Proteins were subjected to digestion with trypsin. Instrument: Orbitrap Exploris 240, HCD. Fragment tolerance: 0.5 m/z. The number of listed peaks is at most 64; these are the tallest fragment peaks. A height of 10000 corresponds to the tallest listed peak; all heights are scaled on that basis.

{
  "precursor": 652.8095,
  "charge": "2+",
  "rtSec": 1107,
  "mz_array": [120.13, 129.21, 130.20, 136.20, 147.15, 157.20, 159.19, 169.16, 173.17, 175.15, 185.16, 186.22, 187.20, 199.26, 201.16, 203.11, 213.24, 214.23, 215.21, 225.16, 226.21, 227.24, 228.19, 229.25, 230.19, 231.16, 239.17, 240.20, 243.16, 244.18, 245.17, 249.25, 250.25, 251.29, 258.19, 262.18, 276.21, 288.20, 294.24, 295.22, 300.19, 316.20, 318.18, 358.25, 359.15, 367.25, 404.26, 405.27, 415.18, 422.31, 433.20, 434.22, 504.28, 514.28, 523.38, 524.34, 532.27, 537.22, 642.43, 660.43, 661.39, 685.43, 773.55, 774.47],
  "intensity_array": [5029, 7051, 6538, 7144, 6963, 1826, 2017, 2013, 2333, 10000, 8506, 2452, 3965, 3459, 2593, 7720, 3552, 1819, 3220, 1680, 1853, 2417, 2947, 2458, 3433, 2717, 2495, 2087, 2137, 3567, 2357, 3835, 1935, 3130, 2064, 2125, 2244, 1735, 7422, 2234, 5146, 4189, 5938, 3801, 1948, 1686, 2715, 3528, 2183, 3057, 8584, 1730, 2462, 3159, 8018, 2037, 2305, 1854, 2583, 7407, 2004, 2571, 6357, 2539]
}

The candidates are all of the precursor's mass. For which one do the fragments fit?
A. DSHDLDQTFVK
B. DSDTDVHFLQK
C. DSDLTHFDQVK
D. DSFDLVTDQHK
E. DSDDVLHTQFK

E - DSDDVLHTQFK. b and y ions matched to peaks: 2 for A, 3 for B, 5 for C, 2 for D and 10 for E.

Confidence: 0.99
Peak annotations:
| m/z | ion |
|---|---|
| 147.15 | y(1) |
| 294.24 | y(2) |
| 422.31 | y(3) |
| 523.38 | y(4) |
| 660.43 | y(5) |
| 773.55 | y(6) |
| 203.11 | b(2) |
| 318.18 | b(3) |
| 433.20 | b(4) |
| 532.27 | b(5) |
| 129.21 | y(1)-H2O |
| 276.21 | y(2)-H2O |
| 404.26 | y(3)-H2O |
| 642.43 | y(5)-H2O |
| 185.16 | b(2)-H2O |
| 300.19 | b(3)-H2O |
| 415.18 | b(4)-H2O |
| 514.28 | b(5)-H2O |
| 175.15 | a(2) |
| 504.28 | a(5) |
| 120.13 | imm F |
| 434.22 | b(4) 13C |
| 524.34 | y(4) 13C |
| 661.39 | y(5) 13C |
| 774.47 | y(6) 13C |